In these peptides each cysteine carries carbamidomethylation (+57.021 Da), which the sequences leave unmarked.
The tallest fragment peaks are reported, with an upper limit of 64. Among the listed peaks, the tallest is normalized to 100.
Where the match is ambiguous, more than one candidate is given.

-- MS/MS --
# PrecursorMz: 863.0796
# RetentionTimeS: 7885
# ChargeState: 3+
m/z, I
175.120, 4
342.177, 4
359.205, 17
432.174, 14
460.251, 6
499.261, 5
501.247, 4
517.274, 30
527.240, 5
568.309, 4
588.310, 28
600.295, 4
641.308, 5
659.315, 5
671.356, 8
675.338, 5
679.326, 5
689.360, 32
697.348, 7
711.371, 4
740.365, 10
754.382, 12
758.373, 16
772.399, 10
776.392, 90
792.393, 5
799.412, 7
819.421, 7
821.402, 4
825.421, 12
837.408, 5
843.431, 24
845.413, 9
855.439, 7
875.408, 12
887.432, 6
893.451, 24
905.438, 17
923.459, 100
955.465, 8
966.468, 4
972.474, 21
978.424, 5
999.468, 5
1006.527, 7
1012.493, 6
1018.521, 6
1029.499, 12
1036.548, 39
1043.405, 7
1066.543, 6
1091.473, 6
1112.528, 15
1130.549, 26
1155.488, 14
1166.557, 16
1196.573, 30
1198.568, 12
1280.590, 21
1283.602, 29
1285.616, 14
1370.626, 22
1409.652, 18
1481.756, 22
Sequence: FGAPQGTLAEGTSSSCLFSTAGTPSR
Match confidence: 0.99
PTMs: only the fixed ones; Elemental formula: C109H171N31O40S; Backbone bonds with an ion: 19 of 25; Protein's organism: Toxoplasma gondii; Precursor neutral mass: 2586.217 Da
Explained peaks: 175.12 y1, 342.18 y3-NH3, 359.21 y3, 460.25 y4, 499.26 y5-H2O, 501.25 b5, 517.27 y5, 568.31 PQGTLA internal, 588.31 y6, 641.31 b7-H2O, 659.32 b7, 671.36 y7-H2O, 689.36 y7, 754.38 b8-H2O, 758.37 y8-H2O, 772.40 b8, 776.39 y8, 825.42 b9-H2O, 843.43 b9, 905.44 y9-H2O, 923.46 y9, 955.47 b10-NH3, 972.47 b10, 1018.52 y10-H2O, 1029.50 b11, 1036.55 y10, 1112.53 b12-H2O, 1130.55 b12, 1196.57 y11, 1283.60 y12, 1370.63 y13

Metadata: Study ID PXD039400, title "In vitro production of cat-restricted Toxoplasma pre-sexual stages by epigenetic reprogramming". Species in the dataset: Homo sapiens and Toxoplasma gondii RH. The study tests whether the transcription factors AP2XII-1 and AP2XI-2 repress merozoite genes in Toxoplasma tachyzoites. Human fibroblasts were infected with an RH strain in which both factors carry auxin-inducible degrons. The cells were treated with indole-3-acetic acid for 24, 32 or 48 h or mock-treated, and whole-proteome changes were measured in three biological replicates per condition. The peptides result from digestion with trypsin. The spectra were recorded on Q Exactive HF.